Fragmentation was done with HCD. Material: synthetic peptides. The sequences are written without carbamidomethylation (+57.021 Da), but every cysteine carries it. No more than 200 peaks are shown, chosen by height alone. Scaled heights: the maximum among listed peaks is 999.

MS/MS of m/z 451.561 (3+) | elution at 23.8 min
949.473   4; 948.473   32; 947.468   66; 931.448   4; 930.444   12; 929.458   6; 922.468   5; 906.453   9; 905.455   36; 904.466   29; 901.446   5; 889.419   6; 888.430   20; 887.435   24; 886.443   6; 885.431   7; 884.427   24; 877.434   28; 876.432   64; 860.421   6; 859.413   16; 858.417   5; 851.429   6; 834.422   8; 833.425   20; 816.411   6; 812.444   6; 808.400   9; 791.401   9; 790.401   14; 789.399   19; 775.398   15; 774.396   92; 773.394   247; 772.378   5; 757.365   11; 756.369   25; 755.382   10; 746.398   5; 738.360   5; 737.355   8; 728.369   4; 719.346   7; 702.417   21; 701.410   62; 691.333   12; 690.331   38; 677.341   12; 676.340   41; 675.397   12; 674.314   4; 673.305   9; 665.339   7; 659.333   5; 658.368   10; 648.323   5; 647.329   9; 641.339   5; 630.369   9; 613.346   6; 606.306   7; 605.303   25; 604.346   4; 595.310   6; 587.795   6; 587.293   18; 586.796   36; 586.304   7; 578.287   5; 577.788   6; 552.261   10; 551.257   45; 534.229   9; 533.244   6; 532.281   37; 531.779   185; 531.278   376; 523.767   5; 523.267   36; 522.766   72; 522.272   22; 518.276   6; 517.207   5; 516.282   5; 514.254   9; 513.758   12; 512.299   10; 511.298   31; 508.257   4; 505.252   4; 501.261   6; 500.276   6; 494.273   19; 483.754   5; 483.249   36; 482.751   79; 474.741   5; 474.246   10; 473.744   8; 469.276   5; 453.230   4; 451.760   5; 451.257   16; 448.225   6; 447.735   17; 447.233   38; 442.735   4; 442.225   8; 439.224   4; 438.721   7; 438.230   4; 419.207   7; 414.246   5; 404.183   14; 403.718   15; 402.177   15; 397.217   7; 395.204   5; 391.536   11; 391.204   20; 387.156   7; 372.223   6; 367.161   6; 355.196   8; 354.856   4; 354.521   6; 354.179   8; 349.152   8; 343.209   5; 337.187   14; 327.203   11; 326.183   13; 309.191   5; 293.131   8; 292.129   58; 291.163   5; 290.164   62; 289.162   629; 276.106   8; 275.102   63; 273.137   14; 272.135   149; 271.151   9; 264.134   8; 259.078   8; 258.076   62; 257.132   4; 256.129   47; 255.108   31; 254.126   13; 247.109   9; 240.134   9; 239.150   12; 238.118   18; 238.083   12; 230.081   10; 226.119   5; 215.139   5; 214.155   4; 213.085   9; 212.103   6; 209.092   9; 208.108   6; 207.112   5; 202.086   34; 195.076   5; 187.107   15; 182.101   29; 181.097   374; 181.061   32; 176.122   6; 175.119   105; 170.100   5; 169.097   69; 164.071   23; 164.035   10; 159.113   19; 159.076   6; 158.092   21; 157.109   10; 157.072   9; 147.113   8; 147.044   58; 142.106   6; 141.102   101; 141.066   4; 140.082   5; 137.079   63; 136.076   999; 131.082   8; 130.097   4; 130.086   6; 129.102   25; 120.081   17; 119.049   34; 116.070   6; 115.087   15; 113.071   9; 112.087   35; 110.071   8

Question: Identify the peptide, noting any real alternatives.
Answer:
1. YQPASVRFDNR (99%)

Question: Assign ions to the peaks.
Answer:
175.12,y1
289.16,y2
551.26,y4
354.18,y5 2+
403.72,y6 2+
447.23,y7 2+
482.75,y8 2+
531.28,y9 2+
354.52,y9 3+
595.31,y10 2+
292.13,b2
157.11,y1-H2O
158.09,y1-NH3
271.15,y2-H2O
272.14,y2-NH3
533.24,y4-H2O
534.23,y4-NH3
690.33,y5-NH3
789.40,y6-NH3
395.20,y6-NH3 2+
876.43,y7-NH3
438.23,y7-H2O 2+
438.72,y7-NH3 2+
947.47,y8-NH3
473.74,y8-H2O 2+
522.27,y9-H2O 2+
522.77,y9-NH3 2+
586.30,y10-H2O 2+
586.80,y10-NH3 2+
275.10,b2-NH3
264.13,a2
131.08,int. AS-CO
141.07,int. AS-H2O
141.10,int. PA-CO
159.08,int. AS
159.11,int. SV-CO
169.10,int. PA
187.11,int. SV
226.12,int. QP
238.12,int. PAS-H2O
256.13,int. PAS
343.21,int. SVR
355.20,int. PASV
414.25,int. ASVR
419.21,int. RFD
511.30,int. PASVR
518.28,int. VRFD
658.37,int. PASVRF
112.09,imm(R-NH3)
120.08,imm(F)
136.08,imm(Y)
137.08,imm(Y) M+1
142.11,int. PA-CO M+1
170.10,int. PA M+1
176.12,y1 M+1
257.13,int. PAS M+1
273.14,y2-NH3 M+1
276.11,b2-NH3 M+1
290.16,y2 M+1
293.13,b2 M+1
354.86,y9 3+ M+1
439.22,y7-NH3 2+ M+1
447.74,y7 2+ M+1
483.25,y8 2+ M+1
483.75,y8 2+ M+2
512.30,int. PASVR M+1
523.27,y9-NH3 2+ M+1
523.77,y9-NH3 2+ M+2
531.78,y9 2+ M+1
532.28,y9 2+ M+2
552.26,y4 M+1
587.29,y10-NH3 2+ M+1
587.80,y10-NH3 2+ M+2
691.33,y5-NH3 M+1
790.40,y6-NH3 M+1
791.40,y6-NH3 M+2
877.43,y7-NH3 M+1
948.47,y8-NH3 M+1
949.47,y8-NH3 M+2